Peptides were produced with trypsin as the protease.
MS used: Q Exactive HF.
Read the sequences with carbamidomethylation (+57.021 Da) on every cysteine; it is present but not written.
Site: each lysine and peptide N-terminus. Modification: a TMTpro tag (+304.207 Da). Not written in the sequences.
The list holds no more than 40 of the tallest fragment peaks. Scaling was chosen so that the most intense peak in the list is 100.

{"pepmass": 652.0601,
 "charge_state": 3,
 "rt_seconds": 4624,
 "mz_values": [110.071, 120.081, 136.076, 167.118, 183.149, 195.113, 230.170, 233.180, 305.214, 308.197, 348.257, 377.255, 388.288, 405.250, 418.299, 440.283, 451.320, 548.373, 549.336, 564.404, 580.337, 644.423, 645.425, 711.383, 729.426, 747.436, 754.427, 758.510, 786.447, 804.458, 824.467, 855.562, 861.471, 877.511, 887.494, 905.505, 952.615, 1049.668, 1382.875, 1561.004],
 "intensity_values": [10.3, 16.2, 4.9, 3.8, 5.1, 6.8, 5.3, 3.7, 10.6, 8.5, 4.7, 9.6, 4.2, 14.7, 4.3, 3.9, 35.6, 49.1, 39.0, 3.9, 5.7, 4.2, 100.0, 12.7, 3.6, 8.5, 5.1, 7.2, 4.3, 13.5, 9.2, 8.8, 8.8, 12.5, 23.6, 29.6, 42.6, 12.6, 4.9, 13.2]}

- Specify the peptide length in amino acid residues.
  13 residues.

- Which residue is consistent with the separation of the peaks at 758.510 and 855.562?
  The two peaks differ by 97.052; this matches proline (P), residue mass 97.053.

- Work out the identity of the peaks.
  y1 +K	451.320
y2 +P	548.373
y3 +P	645.425
y4 +L	758.510
y5 +P	855.562
y6 +P	952.615
y7 +P	1049.668
b2 +PF	549.336
b4 +PT	747.436
b5 +G	804.458
b6 +T	905.505
b4-H2O	729.426
b5-H2O	786.447
b6-H2O	887.494
a6	877.511
int PP-CO	167.118
int PP	195.113
int PPL	308.197
int PPPL	405.250
F immonium	120.081
tag ion	305.214

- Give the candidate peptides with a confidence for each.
  PFPTGTPPPLPPK (very strong, 99%)

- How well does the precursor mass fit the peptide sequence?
  The expected m/z is 652.0601, making the error 0.0 ppm.